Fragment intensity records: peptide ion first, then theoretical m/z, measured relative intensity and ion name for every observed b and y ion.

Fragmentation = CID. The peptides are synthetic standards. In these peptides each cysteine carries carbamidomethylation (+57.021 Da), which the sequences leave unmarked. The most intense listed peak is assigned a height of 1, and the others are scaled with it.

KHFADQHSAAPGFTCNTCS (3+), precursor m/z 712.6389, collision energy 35
266.161   0.11 [b2]
367.128   0.03 [y3]
413.230   0.01 [b3]
432.709   0.03 [b7++]
476.225   0.03 [b8++]
481.171   0.04 [y4]
484.267   0.02 [b4]
511.744   0.15 [b9++]
547.262   0.88 [b10++]
595.789   0.04 [b11++]
599.294   0.11 [b5]
624.299   1.00 [b12++]
641.202   0.22 [y5]
697.834   0.59 [b13++]
727.352   0.02 [b6]
742.249   0.18 [y6]
748.357   0.25 [b14++]
769.312   0.07 [y14++]
826.825   0.02 [y15++]
828.373   0.25 [b15++]
862.344   0.02 [y16++]
864.411   0.01 [b7]
885.394   0.37 [b16++]
889.318   0.03 [y7]
935.878   0.96 [y17++]
946.339   0.03 [y8]
951.443   0.02 [b8]
1004.407   0.05 [y18++]
1015.933   0.14 [b18++]
1022.480   0.01 [b9]
1043.392   0.44 [y9]
1093.517   0.07 [b10]
1114.429   0.04 [y10]

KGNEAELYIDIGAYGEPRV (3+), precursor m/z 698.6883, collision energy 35
360.687   0.03 [y6++]
371.240   0.47 [y3]
396.206   0.02 [y7++]
424.717   0.02 [y8++]
453.222   0.03 [b8++]
481.259   0.04 [y9++]
500.283   0.29 [y4]
509.764   0.04 [b9++]
538.772   0.07 [y10++]
557.304   1.00 [y5]
567.277   0.10 [b10++]
595.314   0.03 [y11++]
623.819   0.30 [b11++]
629.289   0.05 [b6]
652.330   0.34 [b12++]
676.846   0.04 [y12++]
687.849   0.45 [b13++]
720.367   0.41 [y6]
733.388   0.01 [y13++]
742.373   0.08 [b7]
769.380   1.00 [b14++]
791.405   0.15 [y7]
797.909   0.52 [y14++]
848.426   0.42 [y8]
862.412   0.99 [b16++]
905.436   0.09 [b8]
910.939   0.02 [b17++]
961.510   0.03 [y9]
983.481   0.02 [y18++]
988.989   0.06 [b18++]
1018.520   0.05 [b9]
1076.537   0.02 [y10]
1133.547   0.14 [b10]
1246.631   0.05 [b11]
1303.653   0.01 [b12]
1374.690   0.04 [b13]

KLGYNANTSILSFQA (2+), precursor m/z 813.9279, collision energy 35
365.182   0.10 [y3]
452.214   0.11 [y4]
462.271   0.03 [b4]
531.783   0.02 [b10++]
565.298   0.21 [y5]
576.314   0.03 [b5]
588.325   0.03 [b11++]
631.841   0.10 [b12++]
647.351   0.08 [b6]
678.382   0.08 [y6]
705.375   0.14 [b13++]
761.394   0.16 [b7]
765.414   0.09 [y7]
769.404   1.00 [b14++]
862.442   0.10 [b8]
866.462   0.03 [y8]
949.474   0.09 [b9]
980.505   0.04 [y9]
1051.542   0.03 [y10]
1062.558   0.50 [b10]
1165.585   0.03 [y11]
1175.642   0.66 [b11]
1262.674   0.33 [b12]
1385.670   0.02 [y13]
1409.742   0.44 [b13]

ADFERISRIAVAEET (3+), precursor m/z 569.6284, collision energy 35
249.108   0.01 [y2]
449.188   0.01 [y4]
488.259   0.01 [y9++]
548.256   0.03 [y5]
580.315   0.04 [b10++]
629.849   0.17 [b11++]
665.367   0.18 [b12++]
729.889   0.54 [b13++]
794.410   1.00 [b14++]

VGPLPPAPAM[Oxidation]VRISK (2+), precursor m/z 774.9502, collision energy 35
254.150   0.02 [b3]
367.234   0.07 [b4]
464.287   0.02 [b5]
591.837   1.00 [y11++]
632.377   0.09 [b7]
696.905   0.11 [y13++]
701.897   0.05 [b14++]
725.416   0.07 [y14++]
729.429   0.05 [b8]
917.524   0.14 [y8]
1085.614   0.18 [y10]
1182.666   0.70 [y11]

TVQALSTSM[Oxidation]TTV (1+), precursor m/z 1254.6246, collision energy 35
513.303   0.07 [b5]
554.249   0.06 [y5]
600.335   0.07 [b6]
655.297   0.13 [y6]
701.383   0.16 [b7]
742.329   0.65 [y7]
788.415   0.19 [b8]
855.413   0.21 [y8]
926.450   0.32 [y9]
935.450   0.41 [b9]
1036.498   1.00 [b10]
1054.509   0.66 [y10]
1137.546   0.82 [b11]